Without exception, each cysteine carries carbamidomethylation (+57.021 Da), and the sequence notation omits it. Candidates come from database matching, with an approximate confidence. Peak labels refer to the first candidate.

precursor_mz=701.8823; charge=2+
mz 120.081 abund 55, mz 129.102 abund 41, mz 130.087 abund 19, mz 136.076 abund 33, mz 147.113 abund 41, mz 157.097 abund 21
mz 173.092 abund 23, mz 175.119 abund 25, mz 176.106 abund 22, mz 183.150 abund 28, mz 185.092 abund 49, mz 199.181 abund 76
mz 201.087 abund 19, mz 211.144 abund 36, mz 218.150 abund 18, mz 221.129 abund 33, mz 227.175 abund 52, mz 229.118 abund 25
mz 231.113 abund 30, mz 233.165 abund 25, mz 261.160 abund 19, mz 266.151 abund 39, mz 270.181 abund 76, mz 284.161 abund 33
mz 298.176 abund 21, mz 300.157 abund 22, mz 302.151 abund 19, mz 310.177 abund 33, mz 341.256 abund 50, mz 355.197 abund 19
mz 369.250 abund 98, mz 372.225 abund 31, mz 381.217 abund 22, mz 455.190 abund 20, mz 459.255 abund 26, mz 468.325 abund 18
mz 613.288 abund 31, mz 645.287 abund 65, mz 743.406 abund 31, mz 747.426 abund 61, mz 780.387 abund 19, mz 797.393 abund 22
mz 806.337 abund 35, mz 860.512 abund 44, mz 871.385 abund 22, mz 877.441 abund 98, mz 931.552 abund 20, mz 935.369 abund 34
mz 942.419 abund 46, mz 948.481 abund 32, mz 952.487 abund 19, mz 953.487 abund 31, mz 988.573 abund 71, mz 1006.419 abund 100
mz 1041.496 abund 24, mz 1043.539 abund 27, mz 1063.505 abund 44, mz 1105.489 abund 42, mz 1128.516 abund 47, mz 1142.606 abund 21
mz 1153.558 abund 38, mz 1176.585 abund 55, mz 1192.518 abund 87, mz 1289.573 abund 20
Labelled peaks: {"147.113": "y1", "372.225": "y3", "459.255": "y4", "780.387": "y7", "877.441": "y8", "948.481": "y9", "1063.505": "y10", "1176.585": "y11", "227.175": "b2", "129.102": "y1-H2O", "130.087": "y1-NH3", "355.197": "y3-NH3", "199.181": "a2", "300.157": "internal LDA", "136.076": "imm Y"}
Sequence: ILLDAPTGYSPQK
How sure: confident
Not ruled out: none in contention
Modified residues: none; Molecular formula: C64H103N15O20; Precursor error: -0.2 ppm; Intensity explained: 25%; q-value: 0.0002; Protein match: Mannosyl-transferase (VC_0260, H9L4R0); Residues: 609-621; Species: Vibrio cholerae; Neutral mass: 1401.750 Da; Residues whose order the peaks leave open: T7-Y9, P11-Q12

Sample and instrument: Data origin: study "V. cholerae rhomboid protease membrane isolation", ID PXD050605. In terms of species, the sample is from Vibrio cholerae O1 biovar El Tor str. N16961. Conditions of this sample: strain: N16961; material: membrane fraction; fraction: gel band 10. Proteolysis was carried out with trypsin. MS used: Orbitrap Fusion Lumos.